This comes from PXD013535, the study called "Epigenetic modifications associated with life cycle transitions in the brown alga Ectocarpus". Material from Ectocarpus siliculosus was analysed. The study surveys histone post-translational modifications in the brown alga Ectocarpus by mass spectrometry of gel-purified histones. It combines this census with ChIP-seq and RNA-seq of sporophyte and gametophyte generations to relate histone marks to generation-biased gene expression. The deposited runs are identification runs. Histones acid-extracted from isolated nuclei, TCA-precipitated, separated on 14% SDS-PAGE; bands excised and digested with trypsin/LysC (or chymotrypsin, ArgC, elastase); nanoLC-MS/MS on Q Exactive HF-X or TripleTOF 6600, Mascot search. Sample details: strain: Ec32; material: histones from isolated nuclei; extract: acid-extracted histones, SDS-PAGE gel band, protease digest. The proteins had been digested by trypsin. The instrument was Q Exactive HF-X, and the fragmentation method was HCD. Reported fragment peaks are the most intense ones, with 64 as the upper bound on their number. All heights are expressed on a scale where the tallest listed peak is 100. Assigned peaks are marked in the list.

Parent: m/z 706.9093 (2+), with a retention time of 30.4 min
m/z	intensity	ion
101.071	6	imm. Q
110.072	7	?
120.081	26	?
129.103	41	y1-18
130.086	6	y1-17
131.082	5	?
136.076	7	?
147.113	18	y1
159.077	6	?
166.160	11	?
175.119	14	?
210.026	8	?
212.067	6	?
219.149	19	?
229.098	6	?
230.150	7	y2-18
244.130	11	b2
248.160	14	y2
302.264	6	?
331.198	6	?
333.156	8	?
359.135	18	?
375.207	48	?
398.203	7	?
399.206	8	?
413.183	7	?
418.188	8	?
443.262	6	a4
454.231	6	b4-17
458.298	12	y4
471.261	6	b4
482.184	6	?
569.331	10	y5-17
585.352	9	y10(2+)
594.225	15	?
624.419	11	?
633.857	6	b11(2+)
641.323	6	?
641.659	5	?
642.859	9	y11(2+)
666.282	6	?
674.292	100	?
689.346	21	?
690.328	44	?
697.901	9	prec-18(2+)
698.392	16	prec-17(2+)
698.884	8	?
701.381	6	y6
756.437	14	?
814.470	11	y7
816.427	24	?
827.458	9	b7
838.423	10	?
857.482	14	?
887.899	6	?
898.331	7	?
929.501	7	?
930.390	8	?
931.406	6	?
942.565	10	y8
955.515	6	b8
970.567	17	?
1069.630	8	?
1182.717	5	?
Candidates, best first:
* KDNIKLDQPLTK | near certain
Modified residues: none
Calculated mass: 1411.8035 Da
Mass error: +0.4 ppm
Protein match: Cytochrome f (petA, D1J7B1)
Location: 248-259
Measured neutral mass: 1411.804 Da
Order not shown by the fragments: N3-I4, P9-L10